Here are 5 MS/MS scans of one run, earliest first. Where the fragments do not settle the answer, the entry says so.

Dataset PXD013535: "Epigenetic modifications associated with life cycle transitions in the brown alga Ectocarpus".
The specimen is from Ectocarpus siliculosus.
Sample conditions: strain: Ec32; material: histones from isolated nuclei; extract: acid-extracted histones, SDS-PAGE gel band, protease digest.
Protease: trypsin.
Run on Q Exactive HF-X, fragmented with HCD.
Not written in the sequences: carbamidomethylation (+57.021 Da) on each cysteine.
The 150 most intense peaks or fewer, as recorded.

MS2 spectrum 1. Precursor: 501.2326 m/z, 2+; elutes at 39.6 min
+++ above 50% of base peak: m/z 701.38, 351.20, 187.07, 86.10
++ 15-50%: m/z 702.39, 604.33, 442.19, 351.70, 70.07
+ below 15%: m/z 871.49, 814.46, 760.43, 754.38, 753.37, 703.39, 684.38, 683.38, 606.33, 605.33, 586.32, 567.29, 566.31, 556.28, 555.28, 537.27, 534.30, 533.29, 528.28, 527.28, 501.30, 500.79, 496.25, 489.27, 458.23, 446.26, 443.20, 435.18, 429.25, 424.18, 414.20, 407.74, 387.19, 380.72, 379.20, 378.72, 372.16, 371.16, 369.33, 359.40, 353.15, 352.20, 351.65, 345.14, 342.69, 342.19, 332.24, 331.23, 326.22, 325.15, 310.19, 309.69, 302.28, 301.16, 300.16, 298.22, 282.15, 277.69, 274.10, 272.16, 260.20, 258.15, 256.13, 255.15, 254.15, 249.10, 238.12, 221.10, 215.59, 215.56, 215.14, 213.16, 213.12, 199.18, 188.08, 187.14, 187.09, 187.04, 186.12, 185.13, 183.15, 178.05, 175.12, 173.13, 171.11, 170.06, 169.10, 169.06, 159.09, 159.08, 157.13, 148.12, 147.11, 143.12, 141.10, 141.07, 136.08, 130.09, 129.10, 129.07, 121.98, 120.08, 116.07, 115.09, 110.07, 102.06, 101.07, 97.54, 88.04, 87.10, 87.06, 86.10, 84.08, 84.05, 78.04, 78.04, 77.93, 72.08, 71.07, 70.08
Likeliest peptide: unidentified
Seems to contain ions of: EGLPASDAIK (2+), giving 147.11 is y1, 187.07 is b2, 260.20 is y2, 300.16 is b3, 331.23 is y3, 446.26 is y4, 533.29 is y5, 555.28 is b6, 604.33 is y6, 701.38 is y7, 871.49 is y9

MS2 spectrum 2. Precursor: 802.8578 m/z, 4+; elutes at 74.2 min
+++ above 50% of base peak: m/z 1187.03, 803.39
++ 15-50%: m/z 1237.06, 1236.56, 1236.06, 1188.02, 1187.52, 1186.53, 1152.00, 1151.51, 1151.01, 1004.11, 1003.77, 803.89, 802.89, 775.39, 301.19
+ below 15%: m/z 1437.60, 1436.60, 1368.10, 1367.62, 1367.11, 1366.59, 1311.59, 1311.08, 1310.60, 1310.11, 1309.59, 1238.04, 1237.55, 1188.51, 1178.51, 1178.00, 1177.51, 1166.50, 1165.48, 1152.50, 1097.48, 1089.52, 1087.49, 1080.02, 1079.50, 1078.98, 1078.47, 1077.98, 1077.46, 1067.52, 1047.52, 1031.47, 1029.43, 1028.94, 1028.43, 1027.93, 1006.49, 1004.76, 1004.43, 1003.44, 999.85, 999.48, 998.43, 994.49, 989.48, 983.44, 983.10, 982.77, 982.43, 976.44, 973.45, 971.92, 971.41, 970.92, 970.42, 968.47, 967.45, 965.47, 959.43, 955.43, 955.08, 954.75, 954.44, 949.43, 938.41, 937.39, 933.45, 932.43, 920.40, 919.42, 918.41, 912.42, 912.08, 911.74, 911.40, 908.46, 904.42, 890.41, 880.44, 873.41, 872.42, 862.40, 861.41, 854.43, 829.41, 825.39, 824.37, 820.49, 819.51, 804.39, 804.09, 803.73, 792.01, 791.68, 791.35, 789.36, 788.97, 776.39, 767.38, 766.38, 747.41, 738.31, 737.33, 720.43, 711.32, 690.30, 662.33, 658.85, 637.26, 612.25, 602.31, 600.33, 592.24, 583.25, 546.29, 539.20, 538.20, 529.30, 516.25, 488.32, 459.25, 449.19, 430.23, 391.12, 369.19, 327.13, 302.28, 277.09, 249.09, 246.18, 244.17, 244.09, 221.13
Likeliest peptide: unknown

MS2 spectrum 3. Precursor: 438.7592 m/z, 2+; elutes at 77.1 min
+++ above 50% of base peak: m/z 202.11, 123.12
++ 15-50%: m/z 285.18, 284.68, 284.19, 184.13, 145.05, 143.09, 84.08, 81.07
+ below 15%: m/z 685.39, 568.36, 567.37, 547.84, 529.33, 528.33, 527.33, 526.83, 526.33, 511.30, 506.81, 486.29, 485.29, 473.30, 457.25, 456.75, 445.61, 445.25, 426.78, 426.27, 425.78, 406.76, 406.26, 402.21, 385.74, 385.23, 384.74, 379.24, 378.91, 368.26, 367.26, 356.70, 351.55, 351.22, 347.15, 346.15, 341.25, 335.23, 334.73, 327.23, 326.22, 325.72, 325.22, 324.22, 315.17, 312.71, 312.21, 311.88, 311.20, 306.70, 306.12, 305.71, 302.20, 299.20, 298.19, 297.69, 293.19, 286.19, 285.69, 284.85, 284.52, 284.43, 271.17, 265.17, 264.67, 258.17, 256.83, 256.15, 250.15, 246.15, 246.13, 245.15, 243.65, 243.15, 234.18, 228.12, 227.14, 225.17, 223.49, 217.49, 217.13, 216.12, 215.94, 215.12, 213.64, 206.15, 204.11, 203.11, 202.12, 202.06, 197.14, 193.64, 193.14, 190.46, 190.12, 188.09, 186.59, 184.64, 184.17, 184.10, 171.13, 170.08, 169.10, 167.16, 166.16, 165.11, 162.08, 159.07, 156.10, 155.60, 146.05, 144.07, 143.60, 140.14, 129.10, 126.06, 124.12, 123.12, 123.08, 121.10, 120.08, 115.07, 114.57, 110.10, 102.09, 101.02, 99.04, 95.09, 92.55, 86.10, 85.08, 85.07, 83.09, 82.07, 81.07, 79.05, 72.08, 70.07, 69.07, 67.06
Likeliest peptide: unknown

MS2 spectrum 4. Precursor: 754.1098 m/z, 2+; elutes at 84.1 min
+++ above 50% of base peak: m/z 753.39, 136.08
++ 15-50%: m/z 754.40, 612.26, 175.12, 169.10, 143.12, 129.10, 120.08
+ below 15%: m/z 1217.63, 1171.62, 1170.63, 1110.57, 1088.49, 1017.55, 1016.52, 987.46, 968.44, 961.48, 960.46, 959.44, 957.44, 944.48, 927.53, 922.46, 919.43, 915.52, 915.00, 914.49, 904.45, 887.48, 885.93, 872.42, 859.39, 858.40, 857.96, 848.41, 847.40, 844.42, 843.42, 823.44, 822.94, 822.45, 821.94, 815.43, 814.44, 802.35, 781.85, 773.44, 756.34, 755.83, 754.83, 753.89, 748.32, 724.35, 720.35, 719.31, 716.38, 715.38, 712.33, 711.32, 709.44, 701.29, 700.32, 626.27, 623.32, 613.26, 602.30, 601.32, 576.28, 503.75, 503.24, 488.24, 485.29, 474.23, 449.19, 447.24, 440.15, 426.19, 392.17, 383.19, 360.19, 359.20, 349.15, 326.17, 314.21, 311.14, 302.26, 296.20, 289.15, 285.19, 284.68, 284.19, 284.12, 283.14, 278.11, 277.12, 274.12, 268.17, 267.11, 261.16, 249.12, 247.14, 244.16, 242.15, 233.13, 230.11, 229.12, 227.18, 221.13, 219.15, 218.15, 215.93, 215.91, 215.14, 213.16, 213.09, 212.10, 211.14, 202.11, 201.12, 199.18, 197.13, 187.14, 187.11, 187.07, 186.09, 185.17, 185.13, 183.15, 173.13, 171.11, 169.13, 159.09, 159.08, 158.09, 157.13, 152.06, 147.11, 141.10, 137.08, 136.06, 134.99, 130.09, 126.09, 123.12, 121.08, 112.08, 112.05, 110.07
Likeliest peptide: none found

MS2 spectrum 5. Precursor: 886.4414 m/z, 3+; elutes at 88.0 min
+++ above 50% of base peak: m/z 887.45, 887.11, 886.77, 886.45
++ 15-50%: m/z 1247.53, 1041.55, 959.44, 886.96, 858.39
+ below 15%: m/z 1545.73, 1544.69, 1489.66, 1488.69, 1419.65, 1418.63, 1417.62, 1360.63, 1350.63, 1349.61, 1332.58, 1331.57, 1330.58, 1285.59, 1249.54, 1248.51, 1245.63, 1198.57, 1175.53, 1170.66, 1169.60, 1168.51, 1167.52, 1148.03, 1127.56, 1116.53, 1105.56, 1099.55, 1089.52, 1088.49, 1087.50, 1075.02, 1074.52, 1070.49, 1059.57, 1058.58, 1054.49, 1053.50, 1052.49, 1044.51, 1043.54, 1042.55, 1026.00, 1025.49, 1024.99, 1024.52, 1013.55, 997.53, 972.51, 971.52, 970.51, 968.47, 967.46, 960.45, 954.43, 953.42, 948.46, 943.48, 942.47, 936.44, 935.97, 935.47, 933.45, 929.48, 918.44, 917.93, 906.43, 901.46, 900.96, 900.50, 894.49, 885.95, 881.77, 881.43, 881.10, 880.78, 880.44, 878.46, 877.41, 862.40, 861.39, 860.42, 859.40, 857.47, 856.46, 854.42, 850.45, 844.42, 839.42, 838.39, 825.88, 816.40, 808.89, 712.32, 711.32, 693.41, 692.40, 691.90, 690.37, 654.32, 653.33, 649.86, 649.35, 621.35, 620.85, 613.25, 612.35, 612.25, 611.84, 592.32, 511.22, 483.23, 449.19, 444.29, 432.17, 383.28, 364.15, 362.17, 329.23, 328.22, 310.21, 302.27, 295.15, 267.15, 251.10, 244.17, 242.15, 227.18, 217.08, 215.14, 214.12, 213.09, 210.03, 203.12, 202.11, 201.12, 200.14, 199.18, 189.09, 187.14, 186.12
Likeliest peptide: none found